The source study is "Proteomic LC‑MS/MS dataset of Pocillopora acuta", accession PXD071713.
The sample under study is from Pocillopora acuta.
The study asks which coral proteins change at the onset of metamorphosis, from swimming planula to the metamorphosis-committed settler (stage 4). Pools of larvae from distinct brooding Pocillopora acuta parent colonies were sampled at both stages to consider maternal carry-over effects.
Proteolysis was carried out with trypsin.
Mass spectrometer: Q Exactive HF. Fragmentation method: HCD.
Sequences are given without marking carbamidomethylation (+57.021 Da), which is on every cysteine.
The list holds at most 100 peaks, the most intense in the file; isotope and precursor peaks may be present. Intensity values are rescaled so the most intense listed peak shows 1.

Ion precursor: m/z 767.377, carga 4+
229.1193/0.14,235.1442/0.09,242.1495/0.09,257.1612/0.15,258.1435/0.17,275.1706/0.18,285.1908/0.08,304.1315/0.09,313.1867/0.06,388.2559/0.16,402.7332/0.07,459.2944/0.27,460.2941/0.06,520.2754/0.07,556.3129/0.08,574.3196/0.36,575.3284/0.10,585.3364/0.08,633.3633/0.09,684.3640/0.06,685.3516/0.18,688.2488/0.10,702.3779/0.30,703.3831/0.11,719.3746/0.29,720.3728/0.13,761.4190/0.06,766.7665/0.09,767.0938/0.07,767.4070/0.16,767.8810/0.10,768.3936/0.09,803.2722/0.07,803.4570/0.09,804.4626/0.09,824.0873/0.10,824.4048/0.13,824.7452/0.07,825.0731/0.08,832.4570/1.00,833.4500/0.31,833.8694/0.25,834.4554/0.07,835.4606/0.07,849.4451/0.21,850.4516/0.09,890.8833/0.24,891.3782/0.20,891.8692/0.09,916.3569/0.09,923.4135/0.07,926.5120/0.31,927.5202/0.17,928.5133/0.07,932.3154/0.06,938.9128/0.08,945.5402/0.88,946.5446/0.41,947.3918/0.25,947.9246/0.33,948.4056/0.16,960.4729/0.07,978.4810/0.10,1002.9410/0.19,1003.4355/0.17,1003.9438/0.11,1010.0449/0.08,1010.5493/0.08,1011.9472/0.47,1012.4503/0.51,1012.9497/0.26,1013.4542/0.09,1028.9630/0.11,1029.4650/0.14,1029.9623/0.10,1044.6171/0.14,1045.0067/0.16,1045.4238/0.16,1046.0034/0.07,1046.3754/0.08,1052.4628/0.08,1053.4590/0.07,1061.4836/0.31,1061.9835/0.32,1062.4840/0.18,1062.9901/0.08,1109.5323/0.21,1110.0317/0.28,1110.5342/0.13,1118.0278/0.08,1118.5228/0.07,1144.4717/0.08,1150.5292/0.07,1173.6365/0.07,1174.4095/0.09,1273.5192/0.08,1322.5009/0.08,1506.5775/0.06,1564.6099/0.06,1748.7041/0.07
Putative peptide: AAGLKDYLLVELDERDDGDEFQDALQK - 0.99
Calculated monoisotopic mass: 3065.4829 Da | Intensity explained: 66% | Cleavages seen: 16 of 26 | Protein match: Glutaredoxin-2, mitochondrial (pdam_00015247, A0A3M6UI22) | Protein positions: 69-95 | Residues whose order the peaks leave open: A1-L4, K5-D6, D13-D17, G18-D19, Q26-K27
Fragment assignments:
229.1193 int. VE
242.1495 int. LQ
257.1612 y2-H2O
258.1435 y2-NH3
275.1706 y2
285.1908 a4
313.1867 b4
388.2559 y3
459.2944 y4
460.2941 y4 13C
520.2754 int. LKDY
556.3129 b6
574.3196 y5
575.3284 y5 13C
684.3640 y6-H2O
685.3516 y6-NH3
702.3779 y6
703.3831 y6 13C
719.3746 b7
720.3728 b7 13C
804.4626 a8
832.4570 b8
849.4451 y7
850.4516 y7 13C
890.8833 y15 2+
891.3782 y15 2+ 13C
938.9128 y16-NH3 2+
945.5402 b9
946.5446 b9 13C
960.4729 y8-H2O
978.4810 y8
1002.9410 y17-H2O 2+
1003.4355 y17-H2O 2+ 13C
1003.9438 y17-H2O 2+ 13C2
1011.9472 y17 2+
1012.4503 y17 2+ 13C
1012.9497 y17 2+ 13C2
1013.4542 y17 2+ 13C3
1044.6171 b10
1045.0067 b19 2+
1052.4628 y18-H2O 2+
1061.4836 y18 2+
1061.9835 y18 2+ 13C
1062.4840 y18 2+ 13C2
1062.9901 y18 2+ 13C3
1109.5323 b20 2+
1110.0317 b20 2+ 13C
1110.5342 b20 2+ 13C2
1118.0278 y19 2+
1118.5228 y19 2+ 13C
1150.5292 y10
1173.6365 b11